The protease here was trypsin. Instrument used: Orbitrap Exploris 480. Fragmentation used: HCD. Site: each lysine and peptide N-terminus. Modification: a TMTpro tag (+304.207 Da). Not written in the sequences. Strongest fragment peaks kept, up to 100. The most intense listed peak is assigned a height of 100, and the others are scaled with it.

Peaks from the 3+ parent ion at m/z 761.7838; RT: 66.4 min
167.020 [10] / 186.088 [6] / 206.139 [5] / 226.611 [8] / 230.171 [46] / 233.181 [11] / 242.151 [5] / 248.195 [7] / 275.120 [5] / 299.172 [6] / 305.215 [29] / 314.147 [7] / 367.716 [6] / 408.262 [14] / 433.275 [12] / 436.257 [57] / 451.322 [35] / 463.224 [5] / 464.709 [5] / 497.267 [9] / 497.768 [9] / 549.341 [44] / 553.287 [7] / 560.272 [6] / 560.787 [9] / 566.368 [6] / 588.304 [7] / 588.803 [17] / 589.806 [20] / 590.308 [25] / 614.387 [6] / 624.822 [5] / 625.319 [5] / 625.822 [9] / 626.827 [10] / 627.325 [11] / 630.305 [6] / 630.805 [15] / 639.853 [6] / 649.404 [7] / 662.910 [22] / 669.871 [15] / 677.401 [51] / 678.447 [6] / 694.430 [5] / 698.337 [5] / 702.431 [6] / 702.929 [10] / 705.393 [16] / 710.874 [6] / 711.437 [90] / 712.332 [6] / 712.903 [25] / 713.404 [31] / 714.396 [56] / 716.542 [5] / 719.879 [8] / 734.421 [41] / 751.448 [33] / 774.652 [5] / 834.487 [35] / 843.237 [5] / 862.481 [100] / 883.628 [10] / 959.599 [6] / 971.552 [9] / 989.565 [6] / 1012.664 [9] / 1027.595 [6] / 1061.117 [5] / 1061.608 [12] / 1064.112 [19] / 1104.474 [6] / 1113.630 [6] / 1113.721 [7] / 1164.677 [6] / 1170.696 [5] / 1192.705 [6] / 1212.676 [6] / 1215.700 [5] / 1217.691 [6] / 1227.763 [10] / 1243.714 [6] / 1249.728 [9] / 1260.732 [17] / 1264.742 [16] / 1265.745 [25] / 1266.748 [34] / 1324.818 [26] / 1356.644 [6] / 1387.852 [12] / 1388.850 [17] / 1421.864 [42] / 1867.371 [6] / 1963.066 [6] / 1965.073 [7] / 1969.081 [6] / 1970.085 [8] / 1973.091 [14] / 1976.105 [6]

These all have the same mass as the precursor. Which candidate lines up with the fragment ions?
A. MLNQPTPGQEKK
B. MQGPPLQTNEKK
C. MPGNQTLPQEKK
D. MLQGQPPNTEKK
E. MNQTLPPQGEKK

Choose D, MLQGQPPNTEKK. Matching b and y ions: 5 for A, 6 for B, 4 for C, 15 for D and 4 for E.

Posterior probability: 0.99
Interpreted peaks: internal LQG (299.17) | cleaved tag (305.22) | internal QGQ (314.15) | a1 (408.26) | b1 (436.26) | y1 (451.32) | b2 (549.34) | y5++ (614.39) | a3 (649.40) | y6++ (662.91) | b3 (677.40) | y7-H2O++ (702.43) | y7-NH3++ (702.93) | y7++ (711.44) | b4 (734.42) | a5 (834.49) | b5 (862.48) | y2 (883.63) | internal PPNTEK (971.55) | y3 (1012.66) | y4 (1113.72) | y5 (1227.76) | y6 (1324.82) | y7 (1421.86)